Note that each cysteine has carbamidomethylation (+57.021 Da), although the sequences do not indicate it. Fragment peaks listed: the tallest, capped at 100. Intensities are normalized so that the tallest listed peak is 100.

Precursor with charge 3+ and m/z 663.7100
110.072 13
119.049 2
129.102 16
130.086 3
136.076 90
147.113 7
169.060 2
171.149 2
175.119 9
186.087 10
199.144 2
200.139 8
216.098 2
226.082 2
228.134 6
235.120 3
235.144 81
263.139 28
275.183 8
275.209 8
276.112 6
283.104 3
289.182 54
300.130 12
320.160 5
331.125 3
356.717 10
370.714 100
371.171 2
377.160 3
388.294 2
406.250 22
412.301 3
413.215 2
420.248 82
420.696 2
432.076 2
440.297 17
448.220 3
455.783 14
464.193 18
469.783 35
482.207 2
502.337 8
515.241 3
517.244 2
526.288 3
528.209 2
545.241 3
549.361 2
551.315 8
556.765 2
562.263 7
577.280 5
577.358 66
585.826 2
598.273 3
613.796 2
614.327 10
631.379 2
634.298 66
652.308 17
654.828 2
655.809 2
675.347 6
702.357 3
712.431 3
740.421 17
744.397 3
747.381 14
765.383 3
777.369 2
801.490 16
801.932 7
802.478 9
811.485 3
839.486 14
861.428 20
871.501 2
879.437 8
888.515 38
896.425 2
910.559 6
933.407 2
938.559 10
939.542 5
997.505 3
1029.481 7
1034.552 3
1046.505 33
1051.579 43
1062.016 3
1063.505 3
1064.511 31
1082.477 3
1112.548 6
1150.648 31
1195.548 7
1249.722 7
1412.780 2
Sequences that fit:
1. RLGLHYVVYSGLENIKK (90%)
Mods: none | Molecular formula: C92H149N25O24 | Monoisotopic mass: 1988.1207 Da | Mass error: -6.3 ppm | Share of listed intensity explained: 65% | Source protein: NmrA-like family domain-containing protein 1 (NMRAL1, Q9HBL8) | Measured neutral mass: 1988.108 Da
Fragment matches:
imm H 110.07
y1-18 129.10
y1-17 130.09
imm Y 136.08
y1 147.11
internal VV-28 171.15
internal VV 199.14
internal NI-28 200.14
internal NI 228.13
internal YV-28 235.14
internal YV 263.14
y2 275.21
b5^2+ 289.18
b6^2+ 370.71
y3 388.29
a4 412.30
b7^2+ 420.25
b4 440.30
b8^2+ 469.78
y4 502.34
y9^2+ 526.29
a5 549.36
b9^2+ 551.32
b5 577.36
b10-18^2+ 585.83
y5 631.38
a6 712.43
b6 740.42
y7 801.49
b7 839.49
y8 888.52
a8 910.56
b8 938.56
y9-17 1034.55
y9 1051.58
y10 1150.65
y11 1249.72
y12 1412.78

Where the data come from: Taxonomy: Homo sapiens. Protease: trypsin. Which fragmentation method? HCD.